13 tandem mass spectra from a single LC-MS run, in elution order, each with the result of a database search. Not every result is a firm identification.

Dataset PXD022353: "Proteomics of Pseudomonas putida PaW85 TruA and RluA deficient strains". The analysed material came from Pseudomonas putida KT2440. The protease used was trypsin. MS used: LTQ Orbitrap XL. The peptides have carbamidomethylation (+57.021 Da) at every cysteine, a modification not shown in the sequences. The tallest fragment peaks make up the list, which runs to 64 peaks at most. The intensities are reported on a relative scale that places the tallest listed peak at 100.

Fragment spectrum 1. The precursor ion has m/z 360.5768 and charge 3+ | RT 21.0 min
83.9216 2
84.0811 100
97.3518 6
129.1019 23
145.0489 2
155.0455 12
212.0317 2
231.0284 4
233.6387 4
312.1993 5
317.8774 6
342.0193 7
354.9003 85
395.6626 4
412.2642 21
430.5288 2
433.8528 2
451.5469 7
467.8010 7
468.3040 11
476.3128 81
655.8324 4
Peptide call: KPVAKRPRK
Estimated probability: 40%
Not ruled out: anything else - 60%
Labelled peaks:
84.0811,imm. K-NH3
129.1019,y1-H2O
317.8774,y8+++
354.9003,parent-NH3+++
467.8010,y8-NH3++
476.3128,y8++

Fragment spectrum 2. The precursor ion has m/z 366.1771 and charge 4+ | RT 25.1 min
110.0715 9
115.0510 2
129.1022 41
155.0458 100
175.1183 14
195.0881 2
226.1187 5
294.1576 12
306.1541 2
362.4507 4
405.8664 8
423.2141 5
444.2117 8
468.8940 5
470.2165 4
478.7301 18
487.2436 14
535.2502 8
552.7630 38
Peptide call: GGDKMQQQERER
Estimated probability: 95%
Calculated mass: 1460.6790 Da | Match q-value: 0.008 | From protein: Skp-like protein (PP_1600, Q88MH1) | Residues: 75-86
Labelled peaks:
115.0510,b2
175.1183,y1
423.2141,y6++
468.8940,y11+++
478.7301,y7-NH3++
487.2436,y7++
552.7630,y8++

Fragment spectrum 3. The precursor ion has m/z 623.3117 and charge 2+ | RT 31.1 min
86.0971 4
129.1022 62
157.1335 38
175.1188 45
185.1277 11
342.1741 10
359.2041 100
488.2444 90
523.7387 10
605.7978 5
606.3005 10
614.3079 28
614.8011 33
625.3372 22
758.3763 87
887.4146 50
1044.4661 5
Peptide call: ALSTRNDEPSR
Estimated probability: 85%
Not ruled out: anything else - 15%
Calculated mass: 1244.6109 Da | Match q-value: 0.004 | From protein: 3-oxoacyl-[acyl-carrier-protein] synthase 2 (fabF, Q88LL4) | Residues: 208-218
Labelled peaks:
86.0971,imm. L/I
157.1335,a2
175.1188,y1
185.1277,b2
342.1741,y3-NH3
359.2041,y3
488.2444,y4
614.3079,parent-H2O++
614.8011,parent-NH3++
625.3372,b6-H2O
758.3763,b7
887.4146,b8
1044.4661,y9-NH3

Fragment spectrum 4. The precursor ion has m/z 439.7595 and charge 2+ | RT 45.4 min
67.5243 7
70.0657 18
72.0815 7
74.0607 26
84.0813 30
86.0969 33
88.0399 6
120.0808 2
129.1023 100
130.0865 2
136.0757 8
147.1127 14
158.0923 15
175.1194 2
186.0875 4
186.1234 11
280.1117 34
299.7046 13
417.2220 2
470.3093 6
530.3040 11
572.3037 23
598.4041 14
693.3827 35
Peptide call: not identified

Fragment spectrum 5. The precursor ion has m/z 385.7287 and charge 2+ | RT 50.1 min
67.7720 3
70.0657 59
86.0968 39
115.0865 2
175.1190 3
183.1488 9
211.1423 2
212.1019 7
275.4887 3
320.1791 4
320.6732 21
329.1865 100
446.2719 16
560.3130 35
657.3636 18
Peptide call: LPNGTIR
Estimated probability: 80%
Not ruled out: anything else - 20%
Labelled peaks:
70.0657,imm. P
86.0968,imm. L/I
175.1190,y1
183.1488,a2
211.1423,b2
212.1019,PN internal
320.1791,y6-H2O++
320.6732,y6-NH3++
329.1865,y6++
446.2719,y4
560.3130,y5
657.3636,y6

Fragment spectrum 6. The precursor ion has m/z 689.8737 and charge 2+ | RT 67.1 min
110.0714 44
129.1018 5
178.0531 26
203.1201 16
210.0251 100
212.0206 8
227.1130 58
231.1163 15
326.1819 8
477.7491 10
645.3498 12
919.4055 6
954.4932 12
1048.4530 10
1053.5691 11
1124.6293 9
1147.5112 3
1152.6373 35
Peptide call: QTRPVGSEVVVHA
Estimated probability: 85%
Not ruled out: anything else - 15%
Calculated mass: 1377.7365 Da | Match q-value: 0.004 | From protein: Transcriptional regulator, LysR family (PP_2701, Q88JE8) | Residues: 300-312
Labelled peaks:
110.0714,imm. H
227.1130,y2
326.1819,y3
477.7491,b9++
645.3498,b12++
954.4932,b9
1053.5691,b10
1152.6373,b11

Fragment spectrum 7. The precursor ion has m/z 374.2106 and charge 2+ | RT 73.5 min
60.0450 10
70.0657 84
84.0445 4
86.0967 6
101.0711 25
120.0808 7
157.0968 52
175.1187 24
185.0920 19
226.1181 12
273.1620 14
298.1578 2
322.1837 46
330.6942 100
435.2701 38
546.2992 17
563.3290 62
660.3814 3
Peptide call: SPFVAAR
Estimated probability: 50%
Not ruled out: anything else - 50%
Labelled peaks:
60.0450,a1
70.0657,imm. P
120.0808,imm. F
157.0968,a2
175.1187,y1
185.0920,b2
322.1837,y6-NH3++
330.6942,y6++
546.2992,y5-NH3
563.3290,y5
660.3814,y6

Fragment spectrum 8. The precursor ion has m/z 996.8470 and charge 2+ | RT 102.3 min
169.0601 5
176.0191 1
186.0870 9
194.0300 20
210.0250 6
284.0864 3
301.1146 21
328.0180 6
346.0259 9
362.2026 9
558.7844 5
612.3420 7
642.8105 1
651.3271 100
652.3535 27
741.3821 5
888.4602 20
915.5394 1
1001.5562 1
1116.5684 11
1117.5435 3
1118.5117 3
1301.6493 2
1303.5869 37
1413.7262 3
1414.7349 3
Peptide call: no peptide assigned

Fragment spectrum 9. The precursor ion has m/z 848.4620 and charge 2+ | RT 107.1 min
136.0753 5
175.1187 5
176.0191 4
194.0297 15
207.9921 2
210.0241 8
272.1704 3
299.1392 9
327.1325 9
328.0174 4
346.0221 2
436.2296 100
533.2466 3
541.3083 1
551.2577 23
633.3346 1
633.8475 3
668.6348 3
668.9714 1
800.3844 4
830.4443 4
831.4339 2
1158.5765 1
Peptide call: unidentified

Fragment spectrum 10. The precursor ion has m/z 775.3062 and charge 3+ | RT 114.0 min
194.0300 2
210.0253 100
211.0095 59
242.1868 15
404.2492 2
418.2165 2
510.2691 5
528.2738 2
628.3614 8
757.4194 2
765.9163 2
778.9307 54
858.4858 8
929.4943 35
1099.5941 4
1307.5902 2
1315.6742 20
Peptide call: unidentified

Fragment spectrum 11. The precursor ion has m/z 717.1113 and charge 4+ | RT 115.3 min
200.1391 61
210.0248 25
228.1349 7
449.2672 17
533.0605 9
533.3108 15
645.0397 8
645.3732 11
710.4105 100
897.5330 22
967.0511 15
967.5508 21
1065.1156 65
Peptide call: unknown

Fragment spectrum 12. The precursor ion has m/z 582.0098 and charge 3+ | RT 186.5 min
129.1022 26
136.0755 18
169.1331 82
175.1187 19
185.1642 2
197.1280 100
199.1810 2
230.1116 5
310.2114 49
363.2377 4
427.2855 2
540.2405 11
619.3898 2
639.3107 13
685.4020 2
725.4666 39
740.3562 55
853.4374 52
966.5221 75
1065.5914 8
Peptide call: unknown

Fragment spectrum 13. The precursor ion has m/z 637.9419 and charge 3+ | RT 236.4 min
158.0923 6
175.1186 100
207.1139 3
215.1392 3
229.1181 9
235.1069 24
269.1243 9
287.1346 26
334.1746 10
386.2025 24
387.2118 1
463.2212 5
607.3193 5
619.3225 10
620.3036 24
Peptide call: unassigned